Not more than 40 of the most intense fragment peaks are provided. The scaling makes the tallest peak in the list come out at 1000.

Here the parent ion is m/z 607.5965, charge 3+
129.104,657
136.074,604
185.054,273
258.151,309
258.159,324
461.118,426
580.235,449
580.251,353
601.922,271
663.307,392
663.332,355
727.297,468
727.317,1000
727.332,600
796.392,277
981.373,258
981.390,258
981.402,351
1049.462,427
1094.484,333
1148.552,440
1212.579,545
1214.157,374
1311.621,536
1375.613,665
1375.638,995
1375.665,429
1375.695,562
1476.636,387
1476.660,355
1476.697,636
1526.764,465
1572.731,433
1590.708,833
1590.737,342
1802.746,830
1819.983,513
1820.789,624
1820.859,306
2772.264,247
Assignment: DDNTYSRELFEEM[+15.9949]R, 0.99
Modified residues: oxidation on M13; Molecular formula: C75H113N21O30S; Calculated monoisotopic mass: 1819.7683 Da; Mass error: -0.3 ppm; Bonds covered: 7 of 13
Peak labels: 580.235 y4, 727.317 y5, 1212.579 y9, 1375.638 y10, 1476.697 y11, 1590.708 y12, 981.390 b8, 1094.484 b9, 258.159 y2-CH4SO, 1572.731 y12-H2O, 601.922 precursor-NH3^3, 1820.789 precursor, 136.074 Y immonium

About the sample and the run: Sampled organism(s): Homo sapiens. The samples were not digested with a protease. The measurements were made on TripleTOF 5600.